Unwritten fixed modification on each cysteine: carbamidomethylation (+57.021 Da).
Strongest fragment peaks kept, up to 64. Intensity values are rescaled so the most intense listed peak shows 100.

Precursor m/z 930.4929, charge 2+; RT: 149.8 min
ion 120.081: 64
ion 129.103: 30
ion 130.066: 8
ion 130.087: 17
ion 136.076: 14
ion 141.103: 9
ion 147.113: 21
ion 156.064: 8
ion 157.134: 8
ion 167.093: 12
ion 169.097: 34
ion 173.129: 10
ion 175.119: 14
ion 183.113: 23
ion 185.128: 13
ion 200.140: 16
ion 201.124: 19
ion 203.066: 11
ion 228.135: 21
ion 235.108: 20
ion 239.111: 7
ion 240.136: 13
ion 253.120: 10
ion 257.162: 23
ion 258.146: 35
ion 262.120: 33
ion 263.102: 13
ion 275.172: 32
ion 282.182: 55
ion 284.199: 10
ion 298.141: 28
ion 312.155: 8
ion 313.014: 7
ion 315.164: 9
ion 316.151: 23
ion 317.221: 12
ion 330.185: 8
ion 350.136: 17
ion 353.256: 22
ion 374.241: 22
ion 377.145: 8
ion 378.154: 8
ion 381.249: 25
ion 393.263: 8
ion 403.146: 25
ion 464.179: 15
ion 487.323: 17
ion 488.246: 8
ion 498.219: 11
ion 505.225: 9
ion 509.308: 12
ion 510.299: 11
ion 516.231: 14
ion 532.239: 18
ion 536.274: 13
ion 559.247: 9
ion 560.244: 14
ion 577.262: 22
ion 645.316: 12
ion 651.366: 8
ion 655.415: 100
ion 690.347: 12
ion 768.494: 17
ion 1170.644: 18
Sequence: LSDFNISEADIPALVQK (99%)
Modified residues: none | Theoretical neutral mass: 1858.9676 Da | Precursor mass error: +1.9 ppm | Intensity explained: 77% | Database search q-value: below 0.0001 | Taxon: Proteus mirabilis | Observed mass: 1858.971 Da | Order not shown by the fragments: L1-S2, F4-N5, S7-D10, P12-A13
Matched peaks: 120.08 immonium F, 129.10 y1-H2O, 130.09 y1-NH3, 141.10 internal PA-CO, 147.11 y1, 157.13 internal AL-CO, 169.10 internal PA, 173.13 a2, 183.11 b2-H2O, 185.13 internal AL, 200.14 internal NI-CO, 201.12 b2, 203.07 internal SD, 228.14 internal NI, 235.11 internal DF-CO, 257.16 y2-H2O, 258.15 y2-NH3, 262.12 internal FN, 263.10 internal DF, 275.17 y2, 282.18 internal IPA, 284.20 internal ALV, 298.14 b3-H2O, 315.16 internal NIS, 316.15 b3, 350.14 internal SDF, 374.24 y3, 377.15 internal DFN, 381.25 internal PALV, 403.15 internal SEAD, 464.18 internal SDFN, 487.32 y4, 509.31 internal PALVQ, 559.25 b5-H2O, 577.26 b5, 655.42 y6, 690.35 b6, 768.49 y7, 1170.64 y11

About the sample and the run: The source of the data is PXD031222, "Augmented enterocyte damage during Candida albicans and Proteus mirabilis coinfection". Organisms in this study: Candida albicans and Proteus mirabilis HI4320. The sample: strain: HI4320; medium: KBM cell culture medium; treatment: none (unconditioned medium); time: 5 h. Protease used: trypsin. MS used: Q Exactive HF.